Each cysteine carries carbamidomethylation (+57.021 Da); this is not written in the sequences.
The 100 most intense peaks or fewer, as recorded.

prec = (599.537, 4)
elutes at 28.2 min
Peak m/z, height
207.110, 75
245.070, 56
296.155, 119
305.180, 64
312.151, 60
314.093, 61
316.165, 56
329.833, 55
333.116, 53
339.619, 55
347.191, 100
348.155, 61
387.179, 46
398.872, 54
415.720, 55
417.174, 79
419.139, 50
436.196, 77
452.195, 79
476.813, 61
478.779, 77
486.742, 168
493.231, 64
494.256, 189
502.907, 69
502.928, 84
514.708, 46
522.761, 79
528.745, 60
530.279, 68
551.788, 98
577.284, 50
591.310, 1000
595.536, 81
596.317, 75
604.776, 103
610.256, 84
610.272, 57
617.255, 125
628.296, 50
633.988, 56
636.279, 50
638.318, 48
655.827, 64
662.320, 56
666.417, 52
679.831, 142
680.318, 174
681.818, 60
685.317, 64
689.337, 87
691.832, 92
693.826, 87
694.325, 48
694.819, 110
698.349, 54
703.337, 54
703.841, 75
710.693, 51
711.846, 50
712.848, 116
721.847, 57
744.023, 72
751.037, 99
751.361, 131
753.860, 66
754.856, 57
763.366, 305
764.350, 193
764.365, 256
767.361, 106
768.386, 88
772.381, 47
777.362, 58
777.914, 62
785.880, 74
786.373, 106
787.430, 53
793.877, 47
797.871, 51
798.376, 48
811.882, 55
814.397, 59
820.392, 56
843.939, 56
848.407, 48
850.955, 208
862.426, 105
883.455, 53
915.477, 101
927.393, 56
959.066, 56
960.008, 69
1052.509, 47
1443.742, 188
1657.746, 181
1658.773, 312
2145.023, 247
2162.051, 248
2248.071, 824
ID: FSEDSEEKRPTVQVGDPFAEK
Confidence: high, 99%
Mods: none | Chemical formula: C104H159N27O38 | Theoretical neutral mass: 2394.1339 Da | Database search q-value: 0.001 | Termini: one end was not made by the enzyme
Peaks accounted for: 207.110 (a(2)), 296.155 (y(5)(2+)), 316.165 (PFA internal), 347.191 (y(3)), 348.155 (FAE internal), 417.174 (GDPF internal), 419.139 (SEDS internal), 436.196 (b(11)(3+)), 486.742 (y(9)-H2O(2+)), 494.256 (y(4)), 591.310 (y(5)), 694.819 (b(12)-NH3(2+)), 703.337 (b(12)(2+)), 703.841 (b(12)(2+) M+1), 763.366 (y(7)), 764.365 (y(7) M+1), 767.361 (b(13)(2+)), 777.914 (y(14)-NH3(2+)), 850.955 (y(15)(2+)), 862.426 (y(8)), 915.477 (y(16)(2+)), 1443.742 (y(13)), 2248.071 (y(20))

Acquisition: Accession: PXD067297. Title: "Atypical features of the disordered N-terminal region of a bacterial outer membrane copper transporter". Sampled organism(s): Caulobacter vibrioides NA1000. Sample conditions: strain: NA1000; medium: PYE. Proteolytic enzyme: trypsin. Acquisition instrument: timsTOF Pro.